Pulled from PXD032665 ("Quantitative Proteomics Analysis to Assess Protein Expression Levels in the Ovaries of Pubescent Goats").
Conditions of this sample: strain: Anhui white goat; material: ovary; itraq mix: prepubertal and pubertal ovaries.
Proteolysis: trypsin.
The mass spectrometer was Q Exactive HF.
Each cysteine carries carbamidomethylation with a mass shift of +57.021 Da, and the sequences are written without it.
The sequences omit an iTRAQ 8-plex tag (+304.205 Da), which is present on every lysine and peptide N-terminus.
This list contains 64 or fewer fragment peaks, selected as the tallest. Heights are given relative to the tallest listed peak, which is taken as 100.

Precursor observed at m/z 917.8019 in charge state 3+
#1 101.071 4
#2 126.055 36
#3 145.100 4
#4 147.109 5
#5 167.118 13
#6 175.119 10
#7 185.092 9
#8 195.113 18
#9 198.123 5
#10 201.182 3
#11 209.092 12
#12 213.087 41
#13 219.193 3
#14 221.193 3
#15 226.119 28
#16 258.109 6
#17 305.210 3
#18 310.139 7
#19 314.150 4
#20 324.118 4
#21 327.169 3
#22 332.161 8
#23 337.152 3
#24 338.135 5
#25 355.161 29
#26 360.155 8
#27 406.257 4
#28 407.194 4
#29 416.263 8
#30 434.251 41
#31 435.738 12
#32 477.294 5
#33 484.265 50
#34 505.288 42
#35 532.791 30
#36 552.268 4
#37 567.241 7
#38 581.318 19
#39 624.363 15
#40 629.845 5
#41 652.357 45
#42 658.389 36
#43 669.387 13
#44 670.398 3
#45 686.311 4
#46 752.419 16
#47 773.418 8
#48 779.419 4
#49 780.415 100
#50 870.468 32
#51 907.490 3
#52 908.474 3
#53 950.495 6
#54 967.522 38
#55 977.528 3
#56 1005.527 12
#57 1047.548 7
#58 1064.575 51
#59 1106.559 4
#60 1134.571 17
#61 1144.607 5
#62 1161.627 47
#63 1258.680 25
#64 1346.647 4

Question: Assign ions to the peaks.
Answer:
y1 +R 175.119
y3 +QL 416.263
y5 +LE 658.389
y6 +D 773.418
y7 +P 870.468
y7++ 435.738
y8 +P 967.522
y8++ 484.265
y9 +P 1064.575
y9++ 532.791
y10 +P 1161.627
y10++ 581.318
y11 +P 1258.680
y11++ 629.845
b1 +E 434.251
b2 +A 505.288
b3 +F 652.357
b4 +Q 780.415
b6 +PQ 1005.527
b7 +E 1134.571
b9 +PD 1346.647
y8-NH3 950.495
y9-NH3 1047.548
y10-NH3 1144.607
a1 406.257
a2 477.294
a3 624.363
a4 752.419
internal-PP-CO 167.118
internal-PD-CO 185.092
internal-PP 195.113
internal-QP-CO 198.123
internal-PD 213.087
internal-QP 226.119
internal-QE 258.109
internal-PPD 310.139
internal-PQE-H2O 337.152
internal-PQE 355.161
internal-PDF 360.155
internal-PPPD 407.194
internal-PPDLE 552.268
internal-PQEPD 567.241
immonium Q 101.071
intact tag 305.210

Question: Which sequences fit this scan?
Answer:
  EAFQPQEPDFPPPPPDLEQLR (confidence 99%)